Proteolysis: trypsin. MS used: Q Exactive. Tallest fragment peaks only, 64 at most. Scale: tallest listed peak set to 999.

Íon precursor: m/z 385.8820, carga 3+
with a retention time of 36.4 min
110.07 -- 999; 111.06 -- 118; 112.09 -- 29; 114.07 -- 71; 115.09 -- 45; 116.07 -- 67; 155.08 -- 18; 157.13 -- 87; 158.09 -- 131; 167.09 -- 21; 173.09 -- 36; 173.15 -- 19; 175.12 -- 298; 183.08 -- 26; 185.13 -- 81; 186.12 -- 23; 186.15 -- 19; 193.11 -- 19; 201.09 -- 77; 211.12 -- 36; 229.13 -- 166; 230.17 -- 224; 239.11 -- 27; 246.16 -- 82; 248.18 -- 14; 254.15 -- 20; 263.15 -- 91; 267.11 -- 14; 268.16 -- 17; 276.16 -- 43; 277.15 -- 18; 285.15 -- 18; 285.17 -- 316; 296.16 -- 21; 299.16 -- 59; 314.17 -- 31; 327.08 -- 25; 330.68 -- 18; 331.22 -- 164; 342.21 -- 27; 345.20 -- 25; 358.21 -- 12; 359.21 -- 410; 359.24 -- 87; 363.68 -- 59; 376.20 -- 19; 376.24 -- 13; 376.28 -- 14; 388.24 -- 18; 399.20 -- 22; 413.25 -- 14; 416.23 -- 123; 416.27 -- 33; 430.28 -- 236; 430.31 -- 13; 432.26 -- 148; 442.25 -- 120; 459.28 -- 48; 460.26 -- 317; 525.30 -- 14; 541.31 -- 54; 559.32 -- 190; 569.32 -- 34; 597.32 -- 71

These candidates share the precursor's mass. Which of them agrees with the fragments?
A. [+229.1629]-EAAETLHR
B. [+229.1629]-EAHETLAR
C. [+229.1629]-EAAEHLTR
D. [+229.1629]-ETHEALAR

It is D, [+229.1629]-ETHEALAR. b and y ions that find a matching peak: 2 for A, 5 for B, 2 for C and 11 for D.

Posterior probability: 99%
What each peak is: 175.12 = y1, 246.16 = y2, 359.24 = y3, 430.28 = y4, 559.32 = y5, 359.21 = b1, 460.26 = b2, 597.32 = b3, 299.16 = b3++, 363.68 = b4++, 399.20 = b5++, 158.09 = y1-NH3, 229.13 = y2-NH3, 342.21 = y3-NH3, 413.25 = y4-NH3, 541.31 = y5-H2O, 442.25 = b2-H2O, 331.22 = a1, 432.26 = a2, 569.32 = a3, 157.13 = internal-AL-CO, 173.09 = internal-EA-CO, 183.08 = internal-EA-H2O, 185.13 = internal-AL, 201.09 = internal-EA, 211.12 = internal-TH-CO, 239.11 = internal-TH, 267.11 = internal-HE, 296.16 = internal-EAL-H2O, 314.17 = internal-EAL, 110.07 = imm. H, 112.09 = imm. R-NH3, 230.17 = cleaved tag